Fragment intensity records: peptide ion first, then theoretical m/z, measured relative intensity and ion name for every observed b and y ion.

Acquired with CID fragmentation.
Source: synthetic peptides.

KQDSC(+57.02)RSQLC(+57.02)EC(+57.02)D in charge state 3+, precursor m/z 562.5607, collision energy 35
186.598 1 b3++
230.114 1 b4++
257.161 1 b2
294.075 19 y2
310.129 1 b5++
372.188 1 b3
388.179 5 b6++
423.118 10 y3
431.695 2 b7++
459.220 2 b4
495.725 18 b8++
534.216 1 y8++
552.267 39 b9++
583.149 16 y4
614.231 1 y9++
619.250 1 b5
632.282 46 b10++
657.747 1 y10++
696.233 4 y5
696.803 75 b11++
715.261 2 y11++
775.352 1 b6
776.819 100 b12++
779.290 6 y12++
824.291 1 y6
862.384 1 b7
911.323 1 y7
990.442 1 b8
1067.424 1 y8
1103.526 1 b9

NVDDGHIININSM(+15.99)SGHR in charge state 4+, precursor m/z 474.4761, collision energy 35
156.593 1 y2++
175.119 3 y1
185.103 3 y3++
214.119 100 b2
228.619 3 y4++
230.771 1 y6+++
302.137 5 y5++
306.480 2 y8+++
312.178 4 y2
319.630 3 b6++
329.146 4 b3
344.494 3 y9+++
345.653 14 y6++
369.199 6 y3
376.172 4 b7++
382.189 5 y10+++
402.674 33 y7++
432.714 7 b8++
444.173 22 b4
456.231 52 y4
459.217 23 y8++
484.577 22 y13+++
489.736 2 b9++
501.194 1 b5
516.238 29 y9++
546.278 3 b10++
561.262 11 y15+++
572.780 17 y10++
574.262 5 b16+++
594.285 42 y16+++
603.267 6 y5
603.299 6 b11++
629.322 22 y11++
638.253 8 b6
646.815 3 b12++
690.299 6 y6
697.852 1 y12++
720.333 2 b13++
726.362 1 y13++
751.337 1 b7
763.849 3 b14++
783.876 1 y14++
792.360 1 b15++
804.342 3 y7
841.389 1 y15++
864.421 1 b8
890.923 1 y16++
917.426 1 y8
978.464 1 b9
1031.469 1 y9
1091.548 1 b10

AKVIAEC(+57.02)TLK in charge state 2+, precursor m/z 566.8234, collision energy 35
200.139 22 b2
242.168 1 b5++
260.197 1 y2
299.208 18 b3
306.689 1 b6++
325.663 1 y5++
361.181 2 y6++
361.245 2 y3
386.705 1 b7++
412.292 15 b4
437.229 1 b8++
467.257 1 y8++
483.329 7 b5
493.771 1 b9++
521.275 11 y4
531.305 13 y9++
612.372 6 b6
650.318 18 y5
721.355 56 y6
772.402 2 b7
834.439 89 y7
873.450 2 b8
933.507 100 y8
986.534 8 b9
1061.602 1 y9

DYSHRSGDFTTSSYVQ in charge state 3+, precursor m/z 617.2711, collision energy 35
246.145 3 y2
279.098 1 b2
330.148 1 b5++
366.130 1 b3
409.208 1 y3
459.689 1 b8++
496.240 1 y4
503.188 1 b4
533.223 1 b9++
583.272 1 y5
634.271 1 b11++
659.290 1 b5
674.312 1 y12++
677.787 1 b12++
684.320 1 y6
721.303 4 b13++
742.842 1 y13++
746.322 1 b6
785.368 1 y7
786.358 1 y14++
802.834 37 b14++
803.343 37 b7
852.368 100 b15++
918.370 1 b8
932.436 1 y8
1065.438 1 b9
1104.484 1 y10
1166.486 1 b10
1267.534 1 b11
1354.566 1 b12

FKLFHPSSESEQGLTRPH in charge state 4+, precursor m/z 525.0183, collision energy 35
156.077 12 y1
195.131 1 b3++
205.119 1 y3++
225.132 1 b5+++
253.130 16 y2
255.643 5 y4++
270.152 2 y7+++
276.171 11 b2
286.494 2 b7+++
312.185 12 y5++
313.167 2 y8+++
337.195 6 b5++
340.696 13 y6++
342.177 2 y9+++
358.519 2 b9+++
385.191 2 y10+++
387.529 5 b10+++
389.255 6 b3
404.725 12 y7++
409.231 9 y3
414.202 4 y11+++
429.237 10 b7++
430.544 7 b11+++
443.213 5 y12+++
472.753 9 b8++
473.230 13 b12+++
475.564 80 y13+++
492.237 28 b13+++
510.278 100 y4
512.762 29 y9++
536.323 3 b4
537.274 16 b9++
563.614 11 b15+++
570.273 13 y15+++
577.283 8 y10++
580.790 18 b10++
607.967 68 y16+++
615.648 18 b16+++
620.799 20 y11++
623.362 29 y5
645.312 47 b11++
650.666 9 y17+++
664.315 14 y12++
673.382 39 b5
680.384 52 y6
709.341 34 b12++
712.842 17 y13++
737.852 71 b13++
781.371 5 y14++
794.394 5 b14++
808.442 5 y7
844.918 2 b15++
857.467 1 b7
911.448 1 y16++
922.968 1 b16++
937.485 1 y8
944.499 1 b8
975.495 1 y17++
1024.517 1 y9
1073.542 1 b9

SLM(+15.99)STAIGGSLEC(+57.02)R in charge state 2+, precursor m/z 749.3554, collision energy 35
335.150 9 y2
348.159 3 b3
435.191 3 b4
446.221 2 y8++
464.192 17 y3
532.264 2 y10++
536.238 5 b5
575.780 4 y11++
577.276 13 y4
607.276 17 b6
649.297 32 y12++
664.308 21 y5
720.360 47 b7
721.330 63 y6
777.381 13 b8
778.351 100 y7
834.403 5 b9
891.435 38 y8
921.435 6 b10
962.472 23 y9
1034.519 5 b11
1063.520 8 y10
1150.552 14 y11
1163.561 11 b12
1297.588 1 y12
1323.592 3 b13

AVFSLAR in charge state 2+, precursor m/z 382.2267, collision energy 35
171.113 29 b2
175.119 1 y1
246.156 5 y2
297.174 18 y5++
318.181 7 b3
346.708 2 y6++
359.240 5 y3
405.213 3 b4
446.272 14 y4
518.297 2 b5
589.334 1 b6
593.341 100 y5
692.409 1 y6

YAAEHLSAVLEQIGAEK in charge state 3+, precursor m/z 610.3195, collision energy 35
202.611 1 y4++
235.108 11 b2
259.153 2 y5++
276.155 5 y2
306.145 1 b3
323.182 3 y6++
343.169 2 b6++
347.193 14 y3
386.685 4 b7++
387.703 9 y7++
404.214 49 y4
422.203 9 b8++
435.187 9 b4
444.245 43 y8++
471.738 58 b9++
493.779 24 y9++
517.298 36 y5
528.280 68 b10++
529.298 13 y10++
572.246 6 b5
572.814 13 y11++
592.801 100 b11++
629.356 11 y12++
645.357 44 y6
656.830 43 b12++
685.330 10 b6
697.886 4 y13++
741.883 14 b14++
762.407 18 y14++
772.362 6 b7
774.399 81 y7
833.444 29 y16++
841.923 22 b16++
843.400 36 b8
887.483 68 y8
942.468 60 b9
986.552 5 y9
1055.552 15 b10
1057.589 4 y10
1184.595 3 b11
1257.705 1 y12
1312.653 1 b12

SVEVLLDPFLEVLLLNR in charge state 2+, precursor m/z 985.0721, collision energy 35
289.162 16 y2
316.150 10 b3
402.246 80 y3
415.219 43 b4
485.308 2 y8++
515.330 86 y4
528.303 43 b5
628.414 34 y5
641.387 59 b6
721.424 7 y12++
727.482 21 y6
756.414 85 b7
827.501 18 y14++
853.467 15 b8
856.525 43 y7
941.556 11 y16++
969.609 36 y8
1000.535 1 b9
1113.619 13 b10
1116.678 15 y9
1213.730 100 y10
1242.662 3 b11
1328.757 68 y11
1341.730 4 b12
1441.841 12 y12
1454.814 7 b13
1554.925 2 y13
1567.898 6 b14
1653.994 2 y14

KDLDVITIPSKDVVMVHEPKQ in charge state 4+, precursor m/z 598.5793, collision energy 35
179.110 1 b3++
213.447 1 y5+++
244.129 1 b2
246.470 1 y6+++
251.137 1 y4++
275.171 2 y2
286.158 1 b5++
290.150 1 y7+++
319.666 8 y5++
323.173 2 y8+++
356.195 1 y9+++
357.213 2 b3
369.201 2 y6++
372.224 14 y3
393.224 5 b7++
394.538 1 y10+++
404.240 1 b11+++
434.721 4 y7++
437.236 1 y11+++
442.582 1 b12+++
449.766 3 b8++
466.247 3 y12+++
472.240 3 b4
475.605 1 b13+++
484.255 3 y8++
498.292 1 b9++
498.598 1 y13+++
501.267 5 y4
508.628 1 b14+++
533.789 8 y9++
536.292 5 y14+++
552.308 1 b15+++
571.309 9 b5
585.330 2 b16+++
591.303 1 y10++
605.856 1 b11++
607.669 1 y16+++
631.017 10 b17+++
638.326 14 y5
640.692 8 y17+++
655.350 5 y11++
663.369 7 b12++
674.031 27 b18+++
684.393 8 b6
698.866 5 y12++
706.382 5 b19+++
712.903 5 b13++
716.729 7 y19+++
737.394 5 y6
747.393 100 y13++
755.072 36 y20+++
762.438 8 b14++
785.440 18 b7
803.935 9 y14++
827.958 6 b15++
854.459 18 y15++
868.435 5 y7
877.492 5 b16++
898.524 23 b8
911.001 8 y16++
960.535 2 y17++
967.503 3 y8
995.577 1 b9
1010.543 8 b18++
1059.069 4 b19++
1066.571 1 y9
1074.590 1 y19++
1082.609 1 b10
1181.598 1 y10
1210.704 1 b11
1309.693 1 y11
1325.731 1 b12
1396.725 1 y12
1424.800 1 b13
1493.778 1 y13
1523.868 1 b14
1654.908 1 b15
1753.977 1 b16